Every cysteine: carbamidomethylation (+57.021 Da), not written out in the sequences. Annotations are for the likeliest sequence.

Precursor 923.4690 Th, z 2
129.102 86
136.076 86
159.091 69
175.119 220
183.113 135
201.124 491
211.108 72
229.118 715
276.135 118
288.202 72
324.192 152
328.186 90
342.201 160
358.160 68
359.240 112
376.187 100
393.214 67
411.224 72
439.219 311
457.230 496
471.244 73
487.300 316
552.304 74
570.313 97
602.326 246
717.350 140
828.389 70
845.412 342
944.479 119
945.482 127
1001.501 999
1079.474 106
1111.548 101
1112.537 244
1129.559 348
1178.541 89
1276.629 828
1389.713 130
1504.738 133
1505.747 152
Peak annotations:
175.119,y1 +R
288.202,y2 +L
359.240,y3 +A
487.300,y4 +Q
602.326,y5 +D
717.350,y6 +D
845.412,y7 +Q
944.479,y8 +V
1001.501,y9 +G
1129.559,y10 +Q
1276.629,y11 +F
1389.713,y12 +I
1504.738,y13 +D
229.118,b2 +EV
342.201,b3 +I
457.230,b4 +D
570.313,b5 +I
828.389,y7-NH3
1111.548,y10-H2O
1112.537,y10-NH3
211.108,b2-H2O
324.192,b3-H2O
439.219,b4-H2O
552.304,b5-H2O
201.124,a2
276.135,internal FQ
328.186,internal VID
376.187,internal DIF
945.482,y8+i
1505.747,y13+i
Call: EVIDIFQGVQDDQALR
Confidence: 99%
Modifications: none
Molecular formula: C80H128N22O28
Precursor error: -1.8 ppm
Bond coverage: 14 of 15
Protein: Succinate--CoA ligase [GDP-forming] subunit beta, mitochondrial (SUCLG2, A0A8P4GB30)
Stretches of unproven order: E1-V2

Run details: The specimen is from Dicentrarchus labrax. The sample: material: liver; time: 85 days of feeding. Enzyme used for proteolysis: trypsin. Instrument = Q Exactive.